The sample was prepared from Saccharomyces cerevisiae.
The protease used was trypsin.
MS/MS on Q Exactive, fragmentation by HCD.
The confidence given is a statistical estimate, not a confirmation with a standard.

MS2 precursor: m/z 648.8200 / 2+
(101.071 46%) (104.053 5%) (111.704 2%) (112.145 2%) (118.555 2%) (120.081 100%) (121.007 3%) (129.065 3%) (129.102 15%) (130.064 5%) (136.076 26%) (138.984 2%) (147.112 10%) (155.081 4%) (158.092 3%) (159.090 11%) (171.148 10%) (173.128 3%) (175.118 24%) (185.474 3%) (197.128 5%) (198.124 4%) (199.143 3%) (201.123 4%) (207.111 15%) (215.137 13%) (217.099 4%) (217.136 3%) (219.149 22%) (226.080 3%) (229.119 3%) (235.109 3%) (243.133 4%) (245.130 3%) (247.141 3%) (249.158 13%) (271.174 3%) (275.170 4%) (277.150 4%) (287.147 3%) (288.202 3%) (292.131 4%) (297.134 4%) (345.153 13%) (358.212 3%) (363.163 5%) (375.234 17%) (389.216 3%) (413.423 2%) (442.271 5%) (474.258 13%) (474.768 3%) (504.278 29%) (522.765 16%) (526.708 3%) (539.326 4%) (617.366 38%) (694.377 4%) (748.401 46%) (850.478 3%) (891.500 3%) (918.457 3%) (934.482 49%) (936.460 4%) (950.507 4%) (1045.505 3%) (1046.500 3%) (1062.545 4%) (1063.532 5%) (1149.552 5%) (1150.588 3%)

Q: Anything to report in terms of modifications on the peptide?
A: None.

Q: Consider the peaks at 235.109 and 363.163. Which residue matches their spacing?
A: Measured gap 128.054 versus residue mass 128.059: a match to glutamine (Q).

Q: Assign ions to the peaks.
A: 101.071 imm(Q), 104.053 imm(M), 120.081 imm(F), 158.092 y1-NH3, 159.090 imm(W), 173.128 int SL-CO, 175.118 y1, 201.123 int SL, 207.111 a2, 215.137 int IE-CO, 217.099 b2-H2O, 217.136 int MI-CO, 235.109 b2, 243.133 int IE, 245.130 int MI, 271.174 y2-NH3, 288.202 y2, 345.153 b3-H2O, 358.212 y3-NH3, 363.163 b3, 375.234 y3, 504.278 y4, 522.765 y8-H2O++, 617.366 y5, 748.401 y6, 934.482 y7, 1045.505 y8-NH3, 1046.500 y8-NH3 isotope, 1062.545 y8, 1149.552 y9

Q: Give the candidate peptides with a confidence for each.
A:
1. FSQWMIESLR (0.99)